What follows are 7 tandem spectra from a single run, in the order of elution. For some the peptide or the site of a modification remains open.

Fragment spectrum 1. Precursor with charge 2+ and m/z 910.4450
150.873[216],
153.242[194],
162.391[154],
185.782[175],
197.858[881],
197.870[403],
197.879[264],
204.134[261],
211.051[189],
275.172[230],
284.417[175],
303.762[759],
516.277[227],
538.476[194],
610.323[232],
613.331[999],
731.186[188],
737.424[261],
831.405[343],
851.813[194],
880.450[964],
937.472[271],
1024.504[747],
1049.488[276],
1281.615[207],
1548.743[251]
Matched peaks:
- 204.134: y2
- 275.172: y3
- 516.277: y6
- 613.331: y7
- 880.450: y10
- 937.472: y11
- 1024.504: y12
- 831.405: y19^2+
Best match: TGP(ox)P(ox)GPSGISGPP(ox)GPP(ox)GAAGK (prob. 25%); alternatively TGPP(ox)GP(ox)SGISGPP(ox)GPP(ox)GAAGK (prob. 10%)
Localization is not certain.

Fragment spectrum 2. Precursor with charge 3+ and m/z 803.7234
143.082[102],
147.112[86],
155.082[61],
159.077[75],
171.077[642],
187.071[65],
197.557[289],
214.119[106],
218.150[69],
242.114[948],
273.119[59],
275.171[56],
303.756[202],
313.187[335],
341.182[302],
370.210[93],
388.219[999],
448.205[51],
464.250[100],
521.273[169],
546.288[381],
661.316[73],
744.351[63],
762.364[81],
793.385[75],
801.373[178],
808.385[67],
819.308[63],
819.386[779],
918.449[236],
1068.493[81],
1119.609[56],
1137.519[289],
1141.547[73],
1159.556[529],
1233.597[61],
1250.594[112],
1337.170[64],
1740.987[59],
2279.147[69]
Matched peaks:
- 147.112: y1
- 218.150: y2
- 275.171: y3
- 388.219: y4
- 546.288: y6
- 661.316: y7
- 762.364: y8
- 819.386: y9
- 918.449: y10
- 1159.556: y13
- 187.071: b2
- 808.385: b9
- 1137.519: b13
- 1250.594: b14
- 370.210: y4-H2O
- 744.351: y8-H2O
- 801.373: y9-H2O
- 1141.547: y13-H2O
- 159.077: a2
- 143.082: P(ox)G-CO internal
- 155.082: GP internal
- 171.077: P(ox)G internal
- 242.114: P(ox)GA internal
- 273.119: GSQ internal
- 341.182: PVGS internal
- 464.250: PP(ox)GPV internal
- 521.273: PP(ox)GPVG internal
Best match: GETGPP(ox)GPVGSQGLP(ox)GAVGTDGTP(ox)GAK (prob. 60%)

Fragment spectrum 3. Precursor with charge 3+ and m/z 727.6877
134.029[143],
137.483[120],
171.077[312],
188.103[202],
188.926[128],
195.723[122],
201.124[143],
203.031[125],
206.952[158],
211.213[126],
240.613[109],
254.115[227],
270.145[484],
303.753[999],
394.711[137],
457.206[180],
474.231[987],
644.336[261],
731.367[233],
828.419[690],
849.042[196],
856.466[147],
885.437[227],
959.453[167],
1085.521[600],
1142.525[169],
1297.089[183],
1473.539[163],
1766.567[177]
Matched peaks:
- 474.231: y4
- 644.336: y6
- 731.367: y7
- 828.419: y8
- 885.437: y9
- 1085.521: y11
- 457.206: y4-NH3
- 171.077: P(ox)G internal
- 270.145: P(ox)GV internal
Best match: GEP(ox)GVLGAP(ox)GTAGP(ox)SGPSGLP(ox)GER (prob. 30%)

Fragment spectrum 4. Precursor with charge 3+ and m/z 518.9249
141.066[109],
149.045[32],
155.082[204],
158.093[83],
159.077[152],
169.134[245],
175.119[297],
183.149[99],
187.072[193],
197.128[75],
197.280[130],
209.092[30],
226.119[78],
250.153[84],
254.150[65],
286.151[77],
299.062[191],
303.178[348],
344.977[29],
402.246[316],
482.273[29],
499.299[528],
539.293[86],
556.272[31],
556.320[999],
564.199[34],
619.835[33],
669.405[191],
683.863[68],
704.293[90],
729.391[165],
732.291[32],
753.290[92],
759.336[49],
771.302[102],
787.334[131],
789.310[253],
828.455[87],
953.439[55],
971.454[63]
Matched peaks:
- 175.119: y1
- 303.178: y3
- 402.246: y4
- 499.299: y5
- 250.153: y5^2+
- 556.320: y6
- 669.405: y7
- 564.199: b7
- 732.291: b9
- 789.310: b10
- 158.093: y1-NH3
- 286.151: y3-NH3
- 482.273: y5-NH3
- 539.293: y6-NH3
- 771.302: b10-H2O
- 704.293: a9
- 155.082: GP internal
- 169.134: PV-CO internal
- 197.128: PV internal
- 226.119: AGP internal
- 254.150: GPV internal
Best match: GEAGPAGPAGPIGPVGAR + an aluminium ion in place of three protons (+23.958 Da) (site open) (prob. 90%)

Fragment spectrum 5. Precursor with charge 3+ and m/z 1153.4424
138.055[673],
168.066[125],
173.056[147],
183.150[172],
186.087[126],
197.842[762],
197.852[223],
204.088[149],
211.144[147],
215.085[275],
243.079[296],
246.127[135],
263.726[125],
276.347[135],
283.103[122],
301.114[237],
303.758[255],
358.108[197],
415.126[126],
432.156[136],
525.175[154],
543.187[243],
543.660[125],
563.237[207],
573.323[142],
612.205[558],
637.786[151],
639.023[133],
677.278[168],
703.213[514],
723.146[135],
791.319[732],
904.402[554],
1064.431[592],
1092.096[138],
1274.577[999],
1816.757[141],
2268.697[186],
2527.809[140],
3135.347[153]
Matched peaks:
- 563.237: y4
- 677.278: y5
- 791.319: y6
- 904.402: y7
- 1064.431: y8
- 1274.577: y10
- 637.786: y10^2+
- 243.079: b2
- 358.108: b3
- 415.126: b4
- 543.187: b5
- 703.213: b6
- 525.175: b5-H2O
- 215.085: a2
- 173.056: DG internal
- 183.150: PL-CO internal
- 186.087: GQ internal
- 211.144: PL internal
- 301.114: DGQ internal
Best match: C(pyrocam)VDGQC(cam)VC(cam)QDGFAGEDC(cam)NEPLC(cam)LNNC(cam)NNR (prob. 40%)

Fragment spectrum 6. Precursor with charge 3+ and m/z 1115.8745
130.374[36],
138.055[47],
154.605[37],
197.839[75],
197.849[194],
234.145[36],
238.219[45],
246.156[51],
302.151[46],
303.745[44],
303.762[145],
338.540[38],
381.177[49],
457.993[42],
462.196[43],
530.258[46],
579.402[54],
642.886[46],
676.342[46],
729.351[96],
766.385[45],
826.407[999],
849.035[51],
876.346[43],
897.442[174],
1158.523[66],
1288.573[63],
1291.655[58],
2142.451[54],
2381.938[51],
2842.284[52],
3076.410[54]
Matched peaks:
- 246.156: y2
- 729.351: y7
- 826.407: y8
- 897.442: y9
- 1158.523: y11
- 302.151: PFG internal
- 381.177: PPGE internal
- 462.196: ADFQ internal
- 530.258: PFGVE internal
Best match: GADFQALPAGSSAAVAPFGVELEC(cam)TAPPGEAEAR isolated at M+2 (prob. 60%)

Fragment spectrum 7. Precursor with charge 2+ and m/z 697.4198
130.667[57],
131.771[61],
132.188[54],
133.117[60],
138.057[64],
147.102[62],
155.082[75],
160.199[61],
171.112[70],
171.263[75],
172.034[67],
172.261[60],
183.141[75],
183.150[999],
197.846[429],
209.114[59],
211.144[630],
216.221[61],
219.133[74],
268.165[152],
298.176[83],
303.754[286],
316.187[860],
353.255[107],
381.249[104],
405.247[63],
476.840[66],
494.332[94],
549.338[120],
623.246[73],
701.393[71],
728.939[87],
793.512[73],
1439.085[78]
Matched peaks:
- 219.133: y2
- 316.187: y3
- 171.112: b2
- 268.165: b3
- 381.249: b4
- 494.332: b5
- 793.512: b8
- 298.176: y3-H2O
- 353.255: a4
Best match: LGPLLSVLSPTPLS (prob. 99%)

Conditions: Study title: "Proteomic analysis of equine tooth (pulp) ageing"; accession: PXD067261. This one is from Equus caballus. Sample conditions: material: dental pulp of cheek tooth; extract: guanidine hydrochloride extract. Digestion protease: trypsin. Instrument | Q Exactive HF.